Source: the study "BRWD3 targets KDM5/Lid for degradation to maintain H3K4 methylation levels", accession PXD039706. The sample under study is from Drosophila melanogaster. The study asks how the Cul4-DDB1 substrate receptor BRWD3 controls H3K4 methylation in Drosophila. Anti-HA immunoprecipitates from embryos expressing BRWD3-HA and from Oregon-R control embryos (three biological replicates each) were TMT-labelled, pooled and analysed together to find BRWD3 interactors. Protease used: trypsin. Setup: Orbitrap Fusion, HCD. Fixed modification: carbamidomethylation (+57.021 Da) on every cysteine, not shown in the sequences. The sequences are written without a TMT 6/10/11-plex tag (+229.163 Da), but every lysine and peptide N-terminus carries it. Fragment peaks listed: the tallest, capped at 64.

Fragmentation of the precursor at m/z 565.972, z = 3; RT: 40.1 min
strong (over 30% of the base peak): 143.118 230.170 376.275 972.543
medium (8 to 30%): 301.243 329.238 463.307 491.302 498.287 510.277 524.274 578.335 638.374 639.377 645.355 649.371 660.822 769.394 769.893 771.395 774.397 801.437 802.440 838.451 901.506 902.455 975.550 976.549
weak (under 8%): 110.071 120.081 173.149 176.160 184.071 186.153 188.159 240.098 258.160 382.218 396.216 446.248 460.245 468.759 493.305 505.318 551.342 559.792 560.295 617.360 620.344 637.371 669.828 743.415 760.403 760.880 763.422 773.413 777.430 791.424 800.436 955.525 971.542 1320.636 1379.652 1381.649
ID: ERFEQQASDK
ID confidence: 99%
Modified residues: only the fixed ones
Elemental formula: C67[13C]8H120N18[15N]2O24
Backbone bonds with an ion: 7 of 9
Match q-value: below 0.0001
Measured neutral mass: 1694.894 Da
Fragment ions:
ion	m/z
F immonium	120.081
tag ion	230.170
b2^2	258.160
y1	376.275
b4^2	396.216
b5^2	460.245
y2	491.302
b2-17	498.287
b6^2	524.274
b7^2	559.792
prec-17^3	560.295
y3	578.335
b3-17	645.355
y4	649.371
b9^2	660.822
y5-17	760.403
b4-18	773.413
b4-17	774.397
y5	777.430
b4	791.424
b5-17	902.455
b9	1320.636